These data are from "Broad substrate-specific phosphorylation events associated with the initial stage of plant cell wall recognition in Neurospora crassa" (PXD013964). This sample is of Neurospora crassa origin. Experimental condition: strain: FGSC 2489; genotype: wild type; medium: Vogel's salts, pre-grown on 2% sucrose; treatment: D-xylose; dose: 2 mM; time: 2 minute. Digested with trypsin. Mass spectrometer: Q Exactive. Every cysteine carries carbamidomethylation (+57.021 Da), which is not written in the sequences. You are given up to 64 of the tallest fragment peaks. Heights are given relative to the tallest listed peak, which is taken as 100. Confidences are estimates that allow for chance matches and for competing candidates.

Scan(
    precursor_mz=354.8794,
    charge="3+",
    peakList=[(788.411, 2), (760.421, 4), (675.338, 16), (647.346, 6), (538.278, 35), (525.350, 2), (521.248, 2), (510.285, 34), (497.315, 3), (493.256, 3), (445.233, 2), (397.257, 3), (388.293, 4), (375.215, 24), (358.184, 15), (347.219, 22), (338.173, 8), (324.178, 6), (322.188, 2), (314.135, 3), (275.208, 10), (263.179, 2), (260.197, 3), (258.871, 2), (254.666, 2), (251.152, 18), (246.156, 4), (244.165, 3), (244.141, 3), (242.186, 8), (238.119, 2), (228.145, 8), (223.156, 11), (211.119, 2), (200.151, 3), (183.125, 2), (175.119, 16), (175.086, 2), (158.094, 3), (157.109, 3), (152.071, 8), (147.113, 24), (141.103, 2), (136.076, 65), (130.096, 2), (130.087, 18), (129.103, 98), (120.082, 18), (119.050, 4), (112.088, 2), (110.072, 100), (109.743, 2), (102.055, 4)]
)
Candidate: RAFYHLKK (confidence 0.99)
PTMs: none
Precursor mass error: +2.8 ppm
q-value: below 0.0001
Taxon: Neurospora crassa
Order not fixed by the main ion series: R1-A2
Matched peaks: 110.072 -> imm(H) | 129.103 -> y1-H2O | 136.076 -> imm(Y) | 538.278 -> b4 | 510.285 -> a4 | 147.113 -> y1 | 375.215 -> b3 | 347.219 -> a3 | 130.087 -> y1-NH3 | 251.152 -> int. HL | 120.082 -> imm(F) | 675.338 -> b5 | 358.184 -> b3-NH3 | 223.156 -> int. HL-CO | 275.208 -> y2 | 242.186 -> int. LK | 338.173 -> b5(2+) | 228.145 -> b2 | 647.346 -> a5 | 388.293 -> y3 | 200.151 -> a2 | 263.179 -> y4(2+) | 525.350 -> y4 | 112.088 -> imm(R-NH3) | 211.119 -> b2-NH3 | 521.248 -> b4-NH3 | 254.666 -> y4-NH3(2+)